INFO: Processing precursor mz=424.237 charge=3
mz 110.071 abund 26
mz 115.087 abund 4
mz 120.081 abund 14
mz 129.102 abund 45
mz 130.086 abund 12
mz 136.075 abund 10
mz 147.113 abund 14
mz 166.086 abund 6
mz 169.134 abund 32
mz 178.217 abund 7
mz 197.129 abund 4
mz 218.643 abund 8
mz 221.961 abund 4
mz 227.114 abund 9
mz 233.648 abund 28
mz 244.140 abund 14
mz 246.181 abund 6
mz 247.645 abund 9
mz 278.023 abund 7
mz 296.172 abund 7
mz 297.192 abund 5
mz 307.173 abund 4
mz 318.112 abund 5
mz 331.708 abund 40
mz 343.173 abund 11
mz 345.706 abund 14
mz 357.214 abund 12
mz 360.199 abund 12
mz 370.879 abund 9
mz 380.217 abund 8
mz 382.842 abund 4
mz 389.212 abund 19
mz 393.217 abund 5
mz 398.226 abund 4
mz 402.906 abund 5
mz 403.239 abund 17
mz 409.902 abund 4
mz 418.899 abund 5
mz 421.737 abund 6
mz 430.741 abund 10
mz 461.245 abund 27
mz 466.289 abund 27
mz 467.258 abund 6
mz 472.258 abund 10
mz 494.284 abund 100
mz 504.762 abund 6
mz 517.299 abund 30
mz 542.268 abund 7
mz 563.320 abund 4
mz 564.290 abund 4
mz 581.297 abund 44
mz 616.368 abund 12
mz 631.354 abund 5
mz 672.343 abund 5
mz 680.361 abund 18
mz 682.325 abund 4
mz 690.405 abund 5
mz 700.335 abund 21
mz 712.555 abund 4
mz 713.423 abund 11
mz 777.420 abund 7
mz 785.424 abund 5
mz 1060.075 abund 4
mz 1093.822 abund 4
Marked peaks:
147.113,y1
246.181,y2
393.217,y3
581.297,y5
680.361,y6
777.420,y7
389.212,y7++
244.140,b2
494.284,b4
247.645,b4++
296.172,b5++
690.405,b6
345.706,b6++
129.102,y1-H2O
130.086,y1-NH3
517.299,y5-CH4SO
616.368,y6-CH4SO
713.423,y7-CH4SO
357.214,y7-CH4SO++
227.114,b2-NH3
380.217,b7-H2O++
430.741,b8-H2O++
466.289,a4
402.906,precursor-CH4SO+++
110.071,immonium H
Leading candidate: SRIHPVSTM(+15.99)VK, near certain, 99%
Mods: oxidation on M9; Chemical formula: C54H95N17O16S; Backbone bonds with an ion: 7 of 10; Source protein: L-lactate dehydrogenase B chain (LDHB, P07195); Protein's organism: Homo sapiens; Observed mass: 1269.689 Da; Order not fixed by the main ion series: S1-R2, I3-H4, S7-T8

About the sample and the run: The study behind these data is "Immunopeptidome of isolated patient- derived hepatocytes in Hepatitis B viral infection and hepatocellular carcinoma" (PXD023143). The biological material was derived from Homo sapiens. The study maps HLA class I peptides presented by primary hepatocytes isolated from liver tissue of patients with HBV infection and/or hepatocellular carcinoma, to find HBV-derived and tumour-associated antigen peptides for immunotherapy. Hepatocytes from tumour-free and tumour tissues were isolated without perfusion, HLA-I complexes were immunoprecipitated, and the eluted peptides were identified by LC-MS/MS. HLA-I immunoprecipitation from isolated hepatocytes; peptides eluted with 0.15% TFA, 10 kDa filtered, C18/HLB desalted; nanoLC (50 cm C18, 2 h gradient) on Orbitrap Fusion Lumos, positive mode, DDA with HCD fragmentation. Experimental condition: extract: HLA-I bound peptides (immunoprecipitation). Digestion protocol: none (no protease). The instrument was Orbitrap Fusion Lumos, and the fragmentation method was HCD.